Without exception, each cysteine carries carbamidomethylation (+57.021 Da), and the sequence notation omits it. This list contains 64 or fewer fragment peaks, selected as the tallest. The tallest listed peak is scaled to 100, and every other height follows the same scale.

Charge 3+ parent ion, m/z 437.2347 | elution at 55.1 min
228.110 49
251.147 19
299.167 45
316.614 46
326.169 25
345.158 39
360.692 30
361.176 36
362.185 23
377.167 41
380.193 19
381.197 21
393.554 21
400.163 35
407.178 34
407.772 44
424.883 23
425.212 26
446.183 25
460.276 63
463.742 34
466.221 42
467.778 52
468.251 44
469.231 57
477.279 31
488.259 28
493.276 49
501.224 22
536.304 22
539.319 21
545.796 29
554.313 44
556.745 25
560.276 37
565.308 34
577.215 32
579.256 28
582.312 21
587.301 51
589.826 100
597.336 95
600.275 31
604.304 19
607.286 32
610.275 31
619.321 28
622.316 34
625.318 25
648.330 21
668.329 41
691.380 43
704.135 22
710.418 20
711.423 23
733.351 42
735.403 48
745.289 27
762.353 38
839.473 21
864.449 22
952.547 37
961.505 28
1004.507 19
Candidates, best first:
1) MPEIELHELAK - almost certain
Backbone bonds with an ion: 6 of 10; From protein: Predicted Fe2+/Mn2+ transporter, VIT1/CCC1 family (SAMN05444388_12513, A0A1M5W8G7); Residues: 89-99; Taxon: Flavobacterium johnsoniae; Precursor neutral mass: 1308.682 Da
Peak annotations: y5(2+) = 299.167; int(ELH-18) = 362.185; int(ELH) = 380.193; y10(3+) = 393.554; y4 = 460.276; y8-18(2+) = 467.778; int(PEIE) = 469.231; int(IELH) = 493.276; int(PEIEL) = 582.312; y10(2+) = 589.826; y5 = 597.336; b5 = 600.275; y6 = 710.418; y7 = 839.473; y8 = 952.547

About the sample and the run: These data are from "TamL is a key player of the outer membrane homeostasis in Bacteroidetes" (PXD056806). This sample is of Flavobacterium johnsoniae origin. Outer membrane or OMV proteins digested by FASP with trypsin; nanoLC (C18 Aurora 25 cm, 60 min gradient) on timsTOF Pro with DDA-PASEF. Sample details: medium: CYE medium. Proteolysis was carried out with trypsin. MS instrument: timsTOF Pro.